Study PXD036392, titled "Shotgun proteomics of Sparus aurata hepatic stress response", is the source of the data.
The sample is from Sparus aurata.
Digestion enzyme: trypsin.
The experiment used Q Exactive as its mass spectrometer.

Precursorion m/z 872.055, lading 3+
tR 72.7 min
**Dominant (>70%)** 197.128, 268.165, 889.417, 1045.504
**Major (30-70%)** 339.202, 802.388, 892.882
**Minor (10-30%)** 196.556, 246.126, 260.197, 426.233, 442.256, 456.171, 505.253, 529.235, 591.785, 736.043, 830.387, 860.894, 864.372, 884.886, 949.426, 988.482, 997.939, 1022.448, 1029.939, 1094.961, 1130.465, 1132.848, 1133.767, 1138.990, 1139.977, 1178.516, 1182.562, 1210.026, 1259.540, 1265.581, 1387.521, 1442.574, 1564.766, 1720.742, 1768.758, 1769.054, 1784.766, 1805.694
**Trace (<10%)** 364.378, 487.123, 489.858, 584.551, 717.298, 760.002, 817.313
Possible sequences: {"PVAASMC[Carbamidomethyl]IGPEGDM[Oxidation]HGVSPAEC[Carbamidomethyl]AVR": 0.65, "PVAASMC[Carbamidomethyl]IGP[Oxidation]EGDMHGVSPAEC[Carbamidomethyl]AVR": 0.35}
Identified fragments for the first candidate: [(197.128, "b2"), (268.165, "b3"), (339.202, "b4"), (426.233, "b5"), (505.253, "y4"), (591.785, "y11^2"), (717.298, "b7"), (802.388, "y7"), (830.387, "b8"), (864.372, "y16^2"), (889.417, "y8"), (892.882, "y17^2"), (949.426, "y18^2"), (988.482, "y9"), (1045.504, "y10"), (1094.961, "y20^2"), (1182.562, "y11"), (1784.766, "y17")]